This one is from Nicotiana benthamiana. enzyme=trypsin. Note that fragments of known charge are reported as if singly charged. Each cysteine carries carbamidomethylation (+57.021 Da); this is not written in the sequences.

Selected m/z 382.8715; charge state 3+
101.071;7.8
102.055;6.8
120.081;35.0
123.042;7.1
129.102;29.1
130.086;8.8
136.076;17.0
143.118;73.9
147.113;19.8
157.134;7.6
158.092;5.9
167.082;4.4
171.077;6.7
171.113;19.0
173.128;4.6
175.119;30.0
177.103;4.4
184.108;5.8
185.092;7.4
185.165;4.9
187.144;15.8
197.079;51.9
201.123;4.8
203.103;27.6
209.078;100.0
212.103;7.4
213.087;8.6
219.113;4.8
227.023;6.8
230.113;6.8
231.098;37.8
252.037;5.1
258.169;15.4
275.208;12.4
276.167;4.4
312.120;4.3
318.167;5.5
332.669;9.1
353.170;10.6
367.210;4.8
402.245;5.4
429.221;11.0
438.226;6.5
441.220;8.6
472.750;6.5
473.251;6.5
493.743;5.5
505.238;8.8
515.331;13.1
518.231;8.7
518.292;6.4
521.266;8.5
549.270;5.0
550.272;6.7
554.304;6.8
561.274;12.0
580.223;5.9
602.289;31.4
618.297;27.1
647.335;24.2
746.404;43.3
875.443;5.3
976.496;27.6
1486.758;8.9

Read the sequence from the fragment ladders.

Since the precursor at m/z 382.8715 has charge 3+, its neutral mass is 1145.593 Da.

The y-ion series, read from the C-terminus, with a start of 19.018 (water plus a proton):
y1 147.113: +128.095 = K
y2 275.208: +128.095 = K
y4 518.292: +243.084 = a gap that could be D + Q, or E + N, or G + W
y5 647.335: +129.043 = E
y6 746.404: +99.069 = V
y7 875.443: +129.039 = E
y8 976.496: +101.053 = T
From the final y ion to the whole peptide (MH+): 170.10 = a gap that could be A + V, or G + L/I

What the steps support is [gap 170.10]TEVE[gap 243.084]KK; they leave the rest open.

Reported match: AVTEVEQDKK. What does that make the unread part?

AV accounts for the 170.10 gap (calc. 170.106).
QD accounts for the 243.084 gap (calc. 243.086).
The peptide's calculated mass is 1145.593 Da.

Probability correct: 99%
Peak annotations: immonium Q 101.071, immonium E 102.055, y1-18 129.102, y1-17 130.086, a2 143.118, y1 147.113, b2 171.113, y2 275.208, y7-18^2 429.221, y7^2 438.226, y4 518.292, y5 647.335, y6 746.404, y7 875.443, y8 976.496